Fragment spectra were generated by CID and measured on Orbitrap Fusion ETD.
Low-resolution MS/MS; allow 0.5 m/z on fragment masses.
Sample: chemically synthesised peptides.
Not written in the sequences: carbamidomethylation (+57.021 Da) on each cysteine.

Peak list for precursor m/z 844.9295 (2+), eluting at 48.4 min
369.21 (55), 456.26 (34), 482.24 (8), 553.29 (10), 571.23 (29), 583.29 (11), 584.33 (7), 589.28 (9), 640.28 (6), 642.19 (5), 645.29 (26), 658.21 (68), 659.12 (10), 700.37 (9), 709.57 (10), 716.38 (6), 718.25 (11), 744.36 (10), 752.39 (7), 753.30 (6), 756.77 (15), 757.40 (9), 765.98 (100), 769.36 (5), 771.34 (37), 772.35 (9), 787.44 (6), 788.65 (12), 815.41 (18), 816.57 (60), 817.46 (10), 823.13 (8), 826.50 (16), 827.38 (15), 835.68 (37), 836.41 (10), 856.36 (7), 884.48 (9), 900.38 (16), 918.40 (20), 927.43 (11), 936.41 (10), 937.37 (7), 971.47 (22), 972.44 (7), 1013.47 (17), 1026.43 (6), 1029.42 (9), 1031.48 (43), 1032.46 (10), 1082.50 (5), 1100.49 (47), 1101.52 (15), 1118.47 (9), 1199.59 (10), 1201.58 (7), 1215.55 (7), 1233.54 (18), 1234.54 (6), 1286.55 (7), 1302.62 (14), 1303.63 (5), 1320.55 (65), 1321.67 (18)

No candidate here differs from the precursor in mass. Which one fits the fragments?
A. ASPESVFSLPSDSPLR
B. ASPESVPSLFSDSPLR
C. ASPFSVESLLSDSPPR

C, which is ASPFSVESLLSDSPPR.

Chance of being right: 99%
Identified fragments:
- y3, 369.21
- y4, 456.26
- y6, 658.21
- y7, 771.34
- y8, 884.48
- y9, 971.47
- y10, 1100.49
- y11, 1199.59
- y12, 1286.55
- y14++, 765.98
- b6, 589.28
- b7, 718.25
- b9, 918.40
- b10, 1031.48
- b11, 1118.47
- b12, 1233.54
- b13, 1320.55
- y5-H2O, 553.29
- y6-H2O, 640.28
- y10-H2O, 1082.50
- b7-H2O, 700.37
- b8-H2O, 787.44
- b9-H2O, 900.38
- b10-H2O, 1013.47
- b12-H2O, 1215.55
- b13-H2O, 1302.62
- y5 or b6-H2O, 571.23
- parent-H2O++, 835.68
- y6 13C, 659.12
- y7 13C, 772.35
- y9 13C, 972.44
- b10 13C, 1032.46
- y10 13C, 1101.52
- b12 13C, 1234.54
- b13-H2O 13C, 1303.63
- b13 13C, 1321.67